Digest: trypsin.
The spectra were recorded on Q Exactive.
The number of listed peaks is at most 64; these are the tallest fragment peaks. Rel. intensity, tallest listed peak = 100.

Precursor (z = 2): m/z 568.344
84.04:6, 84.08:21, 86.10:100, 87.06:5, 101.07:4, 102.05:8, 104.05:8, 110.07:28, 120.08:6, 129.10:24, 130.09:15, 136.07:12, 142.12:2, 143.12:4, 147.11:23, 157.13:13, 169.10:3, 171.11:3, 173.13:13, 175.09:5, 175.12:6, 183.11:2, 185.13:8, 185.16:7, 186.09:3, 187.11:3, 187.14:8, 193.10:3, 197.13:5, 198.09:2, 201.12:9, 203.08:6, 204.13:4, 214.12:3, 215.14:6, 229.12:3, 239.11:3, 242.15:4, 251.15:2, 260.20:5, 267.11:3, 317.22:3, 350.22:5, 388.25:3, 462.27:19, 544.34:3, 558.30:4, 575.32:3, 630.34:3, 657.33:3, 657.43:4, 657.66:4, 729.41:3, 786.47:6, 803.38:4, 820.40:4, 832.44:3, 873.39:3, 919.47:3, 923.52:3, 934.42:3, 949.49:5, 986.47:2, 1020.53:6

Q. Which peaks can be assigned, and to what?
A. y1 +K (147.11) | y2 +L (260.20) | y5 +GLN (544.34) | y6 +L (657.43) | y7 +E (786.47) | y8 +H (923.52) | y8++ (462.27) | b3 +LVH (350.22) | y1-H2O (129.10) | y1-NH3 (130.09) | a2 (185.16) | internal LG-CO (143.12) | internal LG (171.11) | internal HE-CO (239.11) | internal HE (267.11) | Imm-E-H2O (84.04) | Imm-K-NH3 (84.08) | Imm-L/I (86.10) | Imm-N (87.06) | Imm-E (102.05) | Imm-H (110.07)

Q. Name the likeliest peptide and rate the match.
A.
1) LVHELGLNLK, almost certain

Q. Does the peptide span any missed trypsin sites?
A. No site was missed.

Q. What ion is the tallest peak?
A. m/z 86.10 is Imm-L/I: the immonium ion of leucine or isoleucine.

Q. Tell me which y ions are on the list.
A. y1, y2, y5, y6, y7 and y8.